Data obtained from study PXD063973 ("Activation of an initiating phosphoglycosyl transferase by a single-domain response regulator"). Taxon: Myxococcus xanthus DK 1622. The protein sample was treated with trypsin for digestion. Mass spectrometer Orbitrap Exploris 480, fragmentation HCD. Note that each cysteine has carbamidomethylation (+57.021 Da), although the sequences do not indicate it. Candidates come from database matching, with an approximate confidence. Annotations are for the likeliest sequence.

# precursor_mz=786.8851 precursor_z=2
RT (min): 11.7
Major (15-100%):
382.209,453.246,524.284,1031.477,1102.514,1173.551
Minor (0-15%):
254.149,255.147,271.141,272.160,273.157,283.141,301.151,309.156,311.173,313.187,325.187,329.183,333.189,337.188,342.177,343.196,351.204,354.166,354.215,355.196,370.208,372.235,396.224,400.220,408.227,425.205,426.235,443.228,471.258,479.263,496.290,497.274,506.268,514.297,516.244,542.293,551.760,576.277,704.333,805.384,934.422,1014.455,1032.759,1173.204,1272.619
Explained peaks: 254.149 (internal-ATV-18), 272.160 (internal-ATV), 273.157 (a4), 283.141 (b4-18), 301.151 (b4), 329.183 (internal-GATV), 333.189 (y3), 343.196 (internal-ATVA), 382.209 (b5-18), 400.220 (b5), 453.246 (b6-18), 471.258 (b6), 514.297 (a7), 516.244 (y9(2+)), 524.284 (b7-18), 542.293 (b7), 551.760 (y10(2+)), 576.277 (y5), 704.333 (y6), 805.384 (y7), 934.422 (y8), 1014.455 (y9-17), 1031.477 (y9), 1102.514 (y10), 1173.551 (y11), 1272.619 (y12)
Best candidate: AGATVAAPETQQDSAR (confidence 99%)
Mods: none
Formula: C63H105N21O26
Calculated monoisotopic mass: 1571.7540 Da
Precursor mass error: +1.1 ppm
Share of listed intensity explained: 85%
Cleavages seen: 9 of 15
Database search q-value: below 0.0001
From protein: Twitching motility protein (MXAN_6705, Q1CXQ1)
Organism: Myxococcus xanthus
Neutral mass: 1571.756 Da